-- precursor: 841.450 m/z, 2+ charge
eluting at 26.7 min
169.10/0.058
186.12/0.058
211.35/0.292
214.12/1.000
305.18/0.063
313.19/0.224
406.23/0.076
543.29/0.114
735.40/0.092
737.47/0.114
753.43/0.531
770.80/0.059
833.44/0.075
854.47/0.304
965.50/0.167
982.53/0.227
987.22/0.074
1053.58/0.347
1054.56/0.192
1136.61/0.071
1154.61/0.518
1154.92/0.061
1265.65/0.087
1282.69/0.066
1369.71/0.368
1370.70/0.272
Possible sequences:
1. VNVSQTAQTPLHTSAK 0.99
Modified residues: none
Theoretical neutral mass: 1680.8795 Da
Matched intensity: 78%
Bonds covered: 11 of 15
Measured neutral mass: 1680.885 Da
Assigned peaks: {"186.12": "a2", "214.12": "b2", "305.18": "y3", "313.19": "b3", "406.23": "y4", "543.29": "y5", "735.40": "y7-H2O", "753.43": "y7", "854.47": "y8", "965.50": "y9-NH3", "982.53": "y9", "1053.58": "y10", "1136.61": "y11-H2O", "1154.61": "y11", "1265.65": "y12-NH3", "1282.69": "y12", "1369.71": "y13"}

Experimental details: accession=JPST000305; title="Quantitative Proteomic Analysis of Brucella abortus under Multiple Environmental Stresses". Sample: Brucella abortus. Cells were washed, sonicated in lysis buffer, then proteins were reduced, alkylated and trypsin-digested in solution. Nano-LC C18, 195 min gradient, Q Exactive HF, data-dependent top-15 HCD, label-free quantification with Proteome Discoverer/SEQUEST. Sample conditions: strain: 104-M; material: cells. The protein sample was treated with trypsin for digestion.